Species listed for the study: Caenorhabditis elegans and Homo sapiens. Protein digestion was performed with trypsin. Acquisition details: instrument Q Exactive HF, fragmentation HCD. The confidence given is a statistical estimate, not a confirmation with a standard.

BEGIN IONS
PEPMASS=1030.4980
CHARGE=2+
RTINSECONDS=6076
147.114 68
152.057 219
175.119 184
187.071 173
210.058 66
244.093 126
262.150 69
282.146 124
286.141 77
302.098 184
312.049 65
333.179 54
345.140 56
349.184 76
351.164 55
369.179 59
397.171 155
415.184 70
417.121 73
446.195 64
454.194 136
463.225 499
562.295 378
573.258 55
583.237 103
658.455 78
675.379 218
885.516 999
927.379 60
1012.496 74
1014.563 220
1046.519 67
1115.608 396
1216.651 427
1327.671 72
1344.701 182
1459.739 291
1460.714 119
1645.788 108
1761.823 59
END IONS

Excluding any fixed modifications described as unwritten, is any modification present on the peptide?
Nope.

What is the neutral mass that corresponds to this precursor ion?
From (m/z − 1.00728) × 2 we get 2058.981 Da.

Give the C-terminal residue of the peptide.
Arginine, written R.

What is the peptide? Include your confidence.
EGLDGEDQTTEPLLVNSSR
Assignment confidence: 0.99

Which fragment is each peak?
175.119,y1
187.071,b2
244.093,int(DQ)
262.150,y2
282.146,b3-18
286.141,int(GLD)
302.098,int(DGE)
345.140,int(DQT)
349.184,y3
397.171,b4-18
415.184,b4
446.195,y4-17
454.194,b5-18
463.225,y4
562.295,y5
583.237,b6-18
675.379,y6
885.516,y8
927.379,b9-18
1014.563,y9
1115.608,y10
1216.651,y11
1327.671,y12-17
1344.701,y12
1459.739,y13
1645.788,y15

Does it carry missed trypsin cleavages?
No missed cleavages.

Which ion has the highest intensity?
The ion at m/z 885.516 is y8, corresponding to the last 8 residues (PLLVNSSR), charge 1+.

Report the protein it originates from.
DNA-directed RNA polymerase subunit (rpoa-1, G5ED21, Caenorhabditis elegans), residues 1478 to 1496.

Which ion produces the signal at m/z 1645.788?
m/z 1645.788 is identified as y15, representing the last 15 residues (GEDQTTEPLLVNSSR), charge 1+.